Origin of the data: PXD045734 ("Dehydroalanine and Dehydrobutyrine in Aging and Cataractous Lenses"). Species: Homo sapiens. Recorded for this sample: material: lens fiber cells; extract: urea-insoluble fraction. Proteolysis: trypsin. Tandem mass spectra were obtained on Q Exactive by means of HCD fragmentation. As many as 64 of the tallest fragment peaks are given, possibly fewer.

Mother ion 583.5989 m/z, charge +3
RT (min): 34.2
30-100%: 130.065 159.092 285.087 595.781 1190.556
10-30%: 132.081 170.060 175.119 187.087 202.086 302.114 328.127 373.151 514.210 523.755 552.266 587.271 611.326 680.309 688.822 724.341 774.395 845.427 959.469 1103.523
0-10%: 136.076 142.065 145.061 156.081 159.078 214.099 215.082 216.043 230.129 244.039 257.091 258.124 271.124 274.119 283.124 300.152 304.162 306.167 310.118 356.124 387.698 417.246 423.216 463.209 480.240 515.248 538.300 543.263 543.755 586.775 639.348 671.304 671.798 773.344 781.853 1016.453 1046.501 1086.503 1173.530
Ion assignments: 175.119 y1 +R, 304.162 y2 +E, 417.246 y3 +I, 611.326 y4 +H[+57.0215], 306.167 y4²⁺, 774.395 y5 +Y, 387.698 y5²⁺, 845.427 y6 +A, 423.216 y6²⁺, 959.469 y7 +N, 480.240 y7²⁺, 1046.501 y8 +S, 523.755 y8²⁺, 1103.523 y9 +G, 552.266 y9²⁺, 1190.556 y10 +S, 595.781 y10²⁺, 688.822 y11²⁺ +W, 724.341 y12²⁺ +A, 781.853 y13²⁺ +D, 302.114 b2 +WD, 373.151 b3 +A, 1086.503 y9-NH3, 543.263 y9-H2O²⁺, 543.755 y9-NH3²⁺, 1173.530 y10-NH3, 586.775 y10-H2O²⁺, 587.271 y10-NH3²⁺, 680.309 y11-NH3²⁺, 773.344 y13-NH3²⁺, 274.119 a2, 145.061 int(SG), 230.129 int(AW-CO), 258.124 int(AW), 136.076 imm(Y), 159.092 imm(W)
Shortlist:
1. WDAWSGSNAYH[+57.0215]IER [0.90]
Modifications: carbamidomethylation on H11 | Formula: C78H105N23O24 | Theoretical neutral mass: 1747.7703 Da | Error: +2.6 ppm | Share of listed intensity explained: 68% | Backbone bonds with an ion: 13 of 13 | Species: Homo sapiens